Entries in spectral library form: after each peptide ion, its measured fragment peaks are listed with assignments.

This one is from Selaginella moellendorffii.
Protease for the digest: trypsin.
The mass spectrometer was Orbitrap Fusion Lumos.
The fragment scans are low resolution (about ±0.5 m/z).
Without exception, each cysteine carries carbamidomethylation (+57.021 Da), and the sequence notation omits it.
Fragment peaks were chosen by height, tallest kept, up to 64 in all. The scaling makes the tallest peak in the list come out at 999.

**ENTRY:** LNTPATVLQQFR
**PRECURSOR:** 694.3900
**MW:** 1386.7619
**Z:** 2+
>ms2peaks
450.39=74 <y3>
521.48=83
530.44=205 <y9^2>
549.31=80
572.33=196
574.49=97
578.58=121
579.70=710
580.81=366
581.44=143
582.31=84
588.32=97
607.40=72
619.23=226
622.70=71
629.48=78
636.67=107
641.14=64
648.88=81
650.53=64
657.28=72
658.10=97
659.21=70
659.99=69
662.12=93
663.17=121
664.84=115
667.17=173
671.54=141
672.69=141
673.87=132
676.63=325
677.62=154
678.93=75
679.63=140
680.60=141
681.70=164
682.61=139
683.78=78
684.77=214
685.69=999 <p-H2O^2>
686.64=89
737.53=86
738.53=136
739.56=64
753.26=68
764.64=80
777.07=71
783.47=64
789.22=75
790.72=80
791.65=67
824.17=84
832.67=91
834.75=63
843.67=65
853.72=67
857.79=93
891.74=88
901.76=69
918.40=80
983.68=67
1059.85=368 <y9>
1060.80=186 <y9 13C>
END
Estimated confidence: 0.98

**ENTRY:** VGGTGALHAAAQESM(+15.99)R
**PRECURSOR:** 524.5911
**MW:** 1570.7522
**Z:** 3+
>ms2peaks
283.25=54
301.19=40
315.27=41 <b4>
324.95=78
333.82=59
409.24=57
414.46=41
415.46=42
418.34=56
429.06=44
434.00=42
445.27=66
458.17=63
467.04=99
472.57=90
475.31=57
476.25=64
489.98=38
494.43=45
495.27=50
497.78=59
498.55=43
500.04=105
504.06=183
505.11=38
506.07=193
507.10=265
508.13=105
508.95=83
512.57=267
513.31=148
514.15=44
515.15=298
515.83=260
516.45=139
517.69=72
518.85=157 <p-H2O^3>
538.40=51
565.62=57
582.77=62
587.03=48
588.58=61
589.67=54
600.96=55
627.89=39
629.66=267 <y12^2>
666.47=95 <y5>
671.13=39
678.08=45
679.92=71
699.62=85 <b15^2 or y14-H2O^2>
708.65=699 <y14^2>
709.59=61
710.49=39
728.14=215
737.12=999 <y15^2 or y6>
737.95=88
738.82=37
747.64=295
748.64=119
749.67=43
802.61=66
834.69=58
835.59=39
END
Estimated confidence: 0.99

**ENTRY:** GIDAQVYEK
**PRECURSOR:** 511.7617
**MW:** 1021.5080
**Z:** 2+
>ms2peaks
276.24=56 <y2>
362.82=91
382.37=51
386.53=92
388.81=56
403.22=65
408.15=80
409.81=115
410.43=50
415.33=74
416.20=51
418.92=48
420.24=53
422.29=113
424.76=69
426.99=87 <y7^2>
439.56=88
450.42=57
452.17=77
456.32=62
458.57=70
460.68=64
470.04=114
471.58=66
474.45=76
476.29=98
477.33=49
480.42=80
485.34=56 <b5>
489.19=155
490.84=123
493.49=240
494.43=271
495.43=144
496.26=54
497.48=52
498.50=85
499.47=122
500.50=179
501.59=154
502.66=999 <p-H2O^2>
503.42=503
504.88=79
538.53=79 <y4>
546.09=82
547.25=92
574.67=55
584.43=103 <b6>
595.45=55
596.47=89
632.44=78
636.58=131
637.76=53
653.56=56
666.55=144 <y5>
693.44=50
737.55=82 <y6>
746.51=59
747.65=114 <b7>
772.63=56
773.71=49
852.58=534 <y7>
853.62=242 <y7 13C>
876.66=118 <b8>
END
Estimated confidence: 0.99